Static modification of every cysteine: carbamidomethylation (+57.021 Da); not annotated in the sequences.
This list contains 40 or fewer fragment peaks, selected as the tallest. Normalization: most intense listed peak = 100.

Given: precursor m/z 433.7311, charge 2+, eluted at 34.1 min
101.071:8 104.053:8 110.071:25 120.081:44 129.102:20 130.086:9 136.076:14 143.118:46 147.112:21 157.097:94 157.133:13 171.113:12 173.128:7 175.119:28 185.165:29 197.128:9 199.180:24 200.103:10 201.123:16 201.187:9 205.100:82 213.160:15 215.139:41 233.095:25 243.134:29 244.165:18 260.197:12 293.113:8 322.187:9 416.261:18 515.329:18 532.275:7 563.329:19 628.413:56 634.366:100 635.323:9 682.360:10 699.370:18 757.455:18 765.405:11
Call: TMAQLFR 0.99
Mods: none
Calculated mass: 865.4480 Da
Precursor error: -0.4 ppm
Bonds covered: 5 of 6
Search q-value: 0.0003
Protein: Cell division protein YtfB (ytfB, P39310)
Location: 138-144
Observed mass: 865.448 Da
Stretches of unproven order: Q4-L5
Identified fragments: y1 175.119, y2 322.187, y4 563.329, y5 634.366, y6 765.405, b2 233.095, a2 205.100, imm Q 101.071, imm M 104.053, imm F 120.081

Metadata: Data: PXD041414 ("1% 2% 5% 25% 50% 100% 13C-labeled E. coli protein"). The sample derives from Escherichia coli. Recorded for this sample: material: cells; medium: M9 minimal medium with glucose; extract: TCA-acetone protein extract, FASP tryptic digest; treatment: 13C-glucose labelling; dose: 5% 13C atom abundance. Proteins were proteolysed with trypsin. MS/MS on Orbitrap Fusion, fragmentation by HCD.